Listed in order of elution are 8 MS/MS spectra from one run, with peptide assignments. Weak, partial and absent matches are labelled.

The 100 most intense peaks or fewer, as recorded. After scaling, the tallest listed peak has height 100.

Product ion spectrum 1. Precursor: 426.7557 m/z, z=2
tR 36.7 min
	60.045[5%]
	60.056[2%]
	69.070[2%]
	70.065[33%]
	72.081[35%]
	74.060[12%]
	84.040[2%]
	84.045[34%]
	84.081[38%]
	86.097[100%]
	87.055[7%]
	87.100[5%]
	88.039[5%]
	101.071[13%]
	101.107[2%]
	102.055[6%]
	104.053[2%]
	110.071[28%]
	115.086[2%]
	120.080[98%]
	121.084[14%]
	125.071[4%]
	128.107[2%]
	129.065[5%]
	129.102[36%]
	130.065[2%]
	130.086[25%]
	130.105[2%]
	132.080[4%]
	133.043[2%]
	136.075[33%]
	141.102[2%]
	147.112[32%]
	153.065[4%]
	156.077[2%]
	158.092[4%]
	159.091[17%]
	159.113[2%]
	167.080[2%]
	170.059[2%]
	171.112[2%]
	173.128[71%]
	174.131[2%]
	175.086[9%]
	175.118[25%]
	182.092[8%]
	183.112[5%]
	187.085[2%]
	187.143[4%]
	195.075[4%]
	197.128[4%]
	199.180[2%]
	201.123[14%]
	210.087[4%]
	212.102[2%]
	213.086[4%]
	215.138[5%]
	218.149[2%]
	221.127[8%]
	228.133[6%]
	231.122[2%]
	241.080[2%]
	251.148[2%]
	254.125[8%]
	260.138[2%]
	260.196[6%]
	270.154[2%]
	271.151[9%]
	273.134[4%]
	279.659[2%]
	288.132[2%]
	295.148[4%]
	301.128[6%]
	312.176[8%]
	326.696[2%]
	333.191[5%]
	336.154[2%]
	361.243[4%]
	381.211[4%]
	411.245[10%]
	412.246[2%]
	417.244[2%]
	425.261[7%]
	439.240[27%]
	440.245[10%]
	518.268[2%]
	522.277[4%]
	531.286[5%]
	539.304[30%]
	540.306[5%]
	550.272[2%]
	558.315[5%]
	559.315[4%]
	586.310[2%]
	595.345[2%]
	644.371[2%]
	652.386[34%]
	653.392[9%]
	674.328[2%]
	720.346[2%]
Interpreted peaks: nothing assigned
Candidate: no peptide assigned
Measured neutral mass: 851.497 Da

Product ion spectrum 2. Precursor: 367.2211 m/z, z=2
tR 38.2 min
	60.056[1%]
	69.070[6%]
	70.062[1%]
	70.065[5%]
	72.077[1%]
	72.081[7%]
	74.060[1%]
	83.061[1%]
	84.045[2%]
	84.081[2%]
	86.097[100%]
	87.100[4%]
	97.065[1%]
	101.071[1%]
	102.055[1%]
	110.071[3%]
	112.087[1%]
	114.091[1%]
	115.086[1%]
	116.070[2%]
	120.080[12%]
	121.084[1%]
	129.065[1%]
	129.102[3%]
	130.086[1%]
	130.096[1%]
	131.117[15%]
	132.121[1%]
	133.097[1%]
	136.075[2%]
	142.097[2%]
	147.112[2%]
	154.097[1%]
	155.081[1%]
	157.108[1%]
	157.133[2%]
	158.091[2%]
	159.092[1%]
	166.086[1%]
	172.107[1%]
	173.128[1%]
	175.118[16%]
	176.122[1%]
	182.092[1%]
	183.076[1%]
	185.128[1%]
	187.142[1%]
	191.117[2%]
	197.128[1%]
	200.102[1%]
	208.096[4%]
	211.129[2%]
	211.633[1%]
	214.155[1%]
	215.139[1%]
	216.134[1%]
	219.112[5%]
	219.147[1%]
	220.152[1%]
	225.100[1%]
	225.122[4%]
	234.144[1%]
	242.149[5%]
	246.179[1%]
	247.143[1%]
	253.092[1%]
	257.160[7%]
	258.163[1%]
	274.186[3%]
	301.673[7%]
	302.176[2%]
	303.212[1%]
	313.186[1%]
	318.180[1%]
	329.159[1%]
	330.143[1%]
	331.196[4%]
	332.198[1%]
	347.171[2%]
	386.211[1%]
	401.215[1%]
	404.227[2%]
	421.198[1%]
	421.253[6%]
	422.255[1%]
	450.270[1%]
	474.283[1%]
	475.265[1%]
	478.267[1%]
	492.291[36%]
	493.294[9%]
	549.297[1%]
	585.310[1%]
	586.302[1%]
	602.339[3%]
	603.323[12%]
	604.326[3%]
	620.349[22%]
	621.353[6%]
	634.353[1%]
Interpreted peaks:
m/z 147.112: y1 +K
m/z 234.144: y2 +S
m/z 478.267: y4 +IM
m/z 549.297: y5 +A
m/z 620.349: y6 +A
m/z 185.128: b2 +LA
m/z 129.102: y1-H2O
m/z 130.086: y1-NH3
m/z 216.134: y2-H2O
m/z 347.171: y3-H2O
m/z 602.339: y6-H2O
m/z 603.323: y6-NH3
m/z 301.673: y6-H2O++
m/z 157.133: a2
m/z 84.081: imm(K-NH3)
m/z 86.097: imm(L/I)
m/z 87.100: imm(L/I) isotope
m/z 302.176: y6-H2O++ isotope
m/z 604.326: y6-NH3 isotope
m/z 621.353: y6 isotope
Candidate: LAAIMSK, 30%
Measured neutral mass: 732.428 Da

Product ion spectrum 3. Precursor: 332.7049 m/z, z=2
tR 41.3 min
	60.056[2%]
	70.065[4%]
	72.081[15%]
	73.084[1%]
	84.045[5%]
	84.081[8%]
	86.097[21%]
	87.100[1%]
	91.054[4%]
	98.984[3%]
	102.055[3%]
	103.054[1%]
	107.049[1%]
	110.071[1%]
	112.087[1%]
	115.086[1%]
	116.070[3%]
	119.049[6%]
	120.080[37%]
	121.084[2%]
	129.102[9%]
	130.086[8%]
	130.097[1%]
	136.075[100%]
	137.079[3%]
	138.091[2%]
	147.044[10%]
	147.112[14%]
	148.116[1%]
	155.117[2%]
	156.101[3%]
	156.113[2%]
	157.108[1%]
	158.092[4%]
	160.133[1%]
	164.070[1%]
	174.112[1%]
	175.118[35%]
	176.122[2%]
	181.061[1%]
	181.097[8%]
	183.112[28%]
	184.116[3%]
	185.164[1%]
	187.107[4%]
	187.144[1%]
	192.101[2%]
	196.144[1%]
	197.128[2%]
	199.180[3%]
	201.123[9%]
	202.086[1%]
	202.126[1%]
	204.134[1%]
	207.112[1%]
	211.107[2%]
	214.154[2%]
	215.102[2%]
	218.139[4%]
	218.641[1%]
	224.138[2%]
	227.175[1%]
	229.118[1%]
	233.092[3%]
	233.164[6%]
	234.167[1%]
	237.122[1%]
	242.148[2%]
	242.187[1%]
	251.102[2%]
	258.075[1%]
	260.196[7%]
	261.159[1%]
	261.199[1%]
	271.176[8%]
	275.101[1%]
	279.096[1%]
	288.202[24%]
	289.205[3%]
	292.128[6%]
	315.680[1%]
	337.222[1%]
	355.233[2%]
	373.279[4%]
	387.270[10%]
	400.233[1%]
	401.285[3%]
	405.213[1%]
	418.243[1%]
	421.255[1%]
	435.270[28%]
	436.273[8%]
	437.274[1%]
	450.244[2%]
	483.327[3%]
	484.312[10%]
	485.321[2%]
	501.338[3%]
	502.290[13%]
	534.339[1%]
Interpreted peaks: nothing assigned
Candidate: no reliable match
Measured neutral mass: 663.395 Da

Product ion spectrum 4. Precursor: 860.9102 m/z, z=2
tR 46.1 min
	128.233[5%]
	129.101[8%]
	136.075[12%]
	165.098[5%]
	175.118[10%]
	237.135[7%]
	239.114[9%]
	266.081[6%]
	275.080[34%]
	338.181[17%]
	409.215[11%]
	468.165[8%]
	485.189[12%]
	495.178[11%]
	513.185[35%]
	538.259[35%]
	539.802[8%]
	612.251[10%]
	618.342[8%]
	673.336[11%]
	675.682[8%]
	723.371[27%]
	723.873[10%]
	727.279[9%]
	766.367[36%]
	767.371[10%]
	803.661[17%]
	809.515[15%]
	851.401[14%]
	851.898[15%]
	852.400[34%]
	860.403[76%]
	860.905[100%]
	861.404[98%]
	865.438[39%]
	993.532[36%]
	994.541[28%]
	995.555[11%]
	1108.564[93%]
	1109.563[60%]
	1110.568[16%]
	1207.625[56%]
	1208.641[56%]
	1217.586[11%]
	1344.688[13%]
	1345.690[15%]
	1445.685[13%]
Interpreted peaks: nothing assigned
Candidate: unknown
Measured neutral mass: 1719.806 Da

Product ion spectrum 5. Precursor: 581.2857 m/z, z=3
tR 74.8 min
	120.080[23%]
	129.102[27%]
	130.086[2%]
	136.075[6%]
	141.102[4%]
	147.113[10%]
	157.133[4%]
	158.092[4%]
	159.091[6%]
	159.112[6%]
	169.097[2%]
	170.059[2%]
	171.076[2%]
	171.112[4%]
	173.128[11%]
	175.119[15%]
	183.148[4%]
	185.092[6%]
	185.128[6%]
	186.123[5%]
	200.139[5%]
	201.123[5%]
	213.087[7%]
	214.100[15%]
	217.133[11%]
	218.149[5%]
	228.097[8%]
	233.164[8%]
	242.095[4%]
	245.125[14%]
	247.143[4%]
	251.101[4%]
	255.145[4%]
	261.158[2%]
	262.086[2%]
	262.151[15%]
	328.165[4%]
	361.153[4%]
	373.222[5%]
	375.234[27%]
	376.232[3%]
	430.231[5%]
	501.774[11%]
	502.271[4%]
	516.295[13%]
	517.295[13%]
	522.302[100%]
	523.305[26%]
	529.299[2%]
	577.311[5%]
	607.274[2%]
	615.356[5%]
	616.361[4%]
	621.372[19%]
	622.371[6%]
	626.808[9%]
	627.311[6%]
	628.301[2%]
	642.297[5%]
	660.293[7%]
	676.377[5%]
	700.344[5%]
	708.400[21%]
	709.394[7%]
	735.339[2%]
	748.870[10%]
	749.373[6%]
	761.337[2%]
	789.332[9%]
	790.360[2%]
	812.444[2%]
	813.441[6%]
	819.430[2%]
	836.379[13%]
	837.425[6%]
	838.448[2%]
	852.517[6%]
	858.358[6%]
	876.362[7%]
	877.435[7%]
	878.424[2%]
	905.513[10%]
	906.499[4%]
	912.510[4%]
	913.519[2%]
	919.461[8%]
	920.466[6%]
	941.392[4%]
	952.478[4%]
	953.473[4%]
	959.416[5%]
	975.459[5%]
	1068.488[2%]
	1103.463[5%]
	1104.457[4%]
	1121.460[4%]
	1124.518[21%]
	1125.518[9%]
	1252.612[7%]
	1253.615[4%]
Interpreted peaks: nothing assigned
Candidate: unassigned
Measured neutral mass: 1740.835 Da

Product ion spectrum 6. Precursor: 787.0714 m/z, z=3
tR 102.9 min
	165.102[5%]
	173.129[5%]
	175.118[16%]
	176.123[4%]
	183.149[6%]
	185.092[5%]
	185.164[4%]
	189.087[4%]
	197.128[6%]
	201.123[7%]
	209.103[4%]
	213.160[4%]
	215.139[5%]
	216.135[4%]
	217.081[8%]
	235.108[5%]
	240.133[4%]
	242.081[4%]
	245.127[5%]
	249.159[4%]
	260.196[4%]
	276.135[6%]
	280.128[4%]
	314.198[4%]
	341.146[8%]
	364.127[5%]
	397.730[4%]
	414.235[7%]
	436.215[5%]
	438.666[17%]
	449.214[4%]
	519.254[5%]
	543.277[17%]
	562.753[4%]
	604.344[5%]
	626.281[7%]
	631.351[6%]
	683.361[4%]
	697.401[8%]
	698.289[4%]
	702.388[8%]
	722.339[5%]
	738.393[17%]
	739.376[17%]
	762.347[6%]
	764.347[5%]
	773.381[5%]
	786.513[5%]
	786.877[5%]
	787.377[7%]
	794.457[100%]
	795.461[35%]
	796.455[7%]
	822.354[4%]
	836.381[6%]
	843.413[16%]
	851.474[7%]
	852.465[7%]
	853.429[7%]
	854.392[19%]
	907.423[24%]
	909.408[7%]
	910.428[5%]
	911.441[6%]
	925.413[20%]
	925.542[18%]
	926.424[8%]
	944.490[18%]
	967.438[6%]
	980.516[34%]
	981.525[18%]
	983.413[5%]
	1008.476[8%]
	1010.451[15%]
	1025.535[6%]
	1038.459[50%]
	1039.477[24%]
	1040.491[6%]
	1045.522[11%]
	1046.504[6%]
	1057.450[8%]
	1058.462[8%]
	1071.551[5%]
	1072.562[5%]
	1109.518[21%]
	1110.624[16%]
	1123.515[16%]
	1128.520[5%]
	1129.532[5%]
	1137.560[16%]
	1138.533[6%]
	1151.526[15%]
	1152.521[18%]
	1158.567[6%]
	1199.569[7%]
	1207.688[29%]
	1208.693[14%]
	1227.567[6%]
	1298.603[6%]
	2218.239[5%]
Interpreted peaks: nothing assigned
Candidate: unknown
Measured neutral mass: 2358.192 Da

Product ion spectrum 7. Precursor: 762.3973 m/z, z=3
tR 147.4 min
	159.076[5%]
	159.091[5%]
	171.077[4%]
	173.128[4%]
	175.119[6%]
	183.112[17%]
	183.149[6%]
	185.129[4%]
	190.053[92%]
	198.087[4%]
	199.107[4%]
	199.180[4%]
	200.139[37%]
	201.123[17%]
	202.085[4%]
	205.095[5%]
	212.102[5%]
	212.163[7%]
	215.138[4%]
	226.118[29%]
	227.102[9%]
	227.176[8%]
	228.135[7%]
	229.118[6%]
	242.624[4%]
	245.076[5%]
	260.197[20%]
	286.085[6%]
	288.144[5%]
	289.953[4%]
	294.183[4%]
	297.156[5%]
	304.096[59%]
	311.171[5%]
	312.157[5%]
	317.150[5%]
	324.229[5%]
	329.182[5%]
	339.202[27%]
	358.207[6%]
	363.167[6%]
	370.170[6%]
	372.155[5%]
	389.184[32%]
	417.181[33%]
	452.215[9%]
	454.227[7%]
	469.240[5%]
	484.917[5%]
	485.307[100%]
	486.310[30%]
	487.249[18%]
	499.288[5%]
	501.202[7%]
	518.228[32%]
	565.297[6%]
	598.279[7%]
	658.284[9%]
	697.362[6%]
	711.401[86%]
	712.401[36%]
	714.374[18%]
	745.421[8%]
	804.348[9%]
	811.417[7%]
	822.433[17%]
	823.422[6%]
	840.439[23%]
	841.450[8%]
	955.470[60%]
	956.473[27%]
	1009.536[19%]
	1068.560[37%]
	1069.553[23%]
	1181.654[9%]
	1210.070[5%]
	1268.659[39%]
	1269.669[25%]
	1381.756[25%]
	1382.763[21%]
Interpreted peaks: nothing assigned
Candidate: unknown
Measured neutral mass: 2284.170 Da

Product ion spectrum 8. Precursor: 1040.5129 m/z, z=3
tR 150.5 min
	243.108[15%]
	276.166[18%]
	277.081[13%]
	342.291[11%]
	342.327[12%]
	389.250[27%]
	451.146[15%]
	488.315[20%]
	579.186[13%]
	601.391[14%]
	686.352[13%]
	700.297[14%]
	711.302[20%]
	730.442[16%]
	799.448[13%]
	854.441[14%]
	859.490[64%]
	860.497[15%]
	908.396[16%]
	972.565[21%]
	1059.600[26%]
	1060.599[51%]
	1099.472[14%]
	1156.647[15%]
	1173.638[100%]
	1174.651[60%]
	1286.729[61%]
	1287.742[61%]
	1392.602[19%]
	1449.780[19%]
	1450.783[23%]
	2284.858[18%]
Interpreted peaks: nothing assigned
Candidate: unidentified
Measured neutral mass: 3118.517 Da

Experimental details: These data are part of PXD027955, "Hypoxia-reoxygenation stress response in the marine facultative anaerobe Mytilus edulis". Species sampled: Mytilus edulis. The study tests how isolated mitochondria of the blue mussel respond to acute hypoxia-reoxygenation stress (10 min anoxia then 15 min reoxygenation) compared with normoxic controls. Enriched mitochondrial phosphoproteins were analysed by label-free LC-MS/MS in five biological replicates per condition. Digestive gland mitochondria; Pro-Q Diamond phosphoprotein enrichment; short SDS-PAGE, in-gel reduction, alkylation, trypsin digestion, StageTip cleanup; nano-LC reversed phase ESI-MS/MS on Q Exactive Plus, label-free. Recorded for this sample: material: digestive gland mitochondria; extract: phosphoprotein enrichment; treatment: normoxic control. Enzymatic digestion was performed using trypsin.